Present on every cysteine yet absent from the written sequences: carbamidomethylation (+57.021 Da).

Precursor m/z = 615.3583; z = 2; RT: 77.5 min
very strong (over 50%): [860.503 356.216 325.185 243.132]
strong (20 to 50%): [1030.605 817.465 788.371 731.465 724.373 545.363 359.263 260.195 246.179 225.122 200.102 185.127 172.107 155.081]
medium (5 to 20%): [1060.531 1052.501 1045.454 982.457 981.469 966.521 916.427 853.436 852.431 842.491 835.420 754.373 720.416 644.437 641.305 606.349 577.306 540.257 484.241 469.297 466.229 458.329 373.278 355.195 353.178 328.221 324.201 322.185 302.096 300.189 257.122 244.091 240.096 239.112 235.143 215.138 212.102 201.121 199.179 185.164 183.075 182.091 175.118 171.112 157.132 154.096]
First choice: QAGIESVSVLVK
How sure: 99%
Modifications: none
Monoisotopic mass: 1228.7027 Da
Share of listed intensity explained: 35%
Bonds covered: 9 of 11
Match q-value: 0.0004
Observed mass: 1228.702 Da
What each peak is: 172.107 = a2+; 182.091 = b2-H2O+; 183.075 = b2-NH3+; 200.102 = b2+; 239.112 = b3-H2O+; 240.096 = b3-NH3+; 246.179 = y2+; 257.122 = b3+; 300.189 = SVL internal; 353.178 = b4-NH3+; 359.263 = y3+; 458.329 = y4+; 545.363 = y5+; 606.349 = p-H2O++; 644.437 = y6+; 731.465 = y7+; 754.373 = b8-H2O+; 842.491 = y8-H2O+; 853.436 = b9-H2O+; 860.503 = y8+; 966.521 = b10-H2O+; 1030.605 = y10+

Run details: The protease here was trypsin. The instrument was Q Exactive.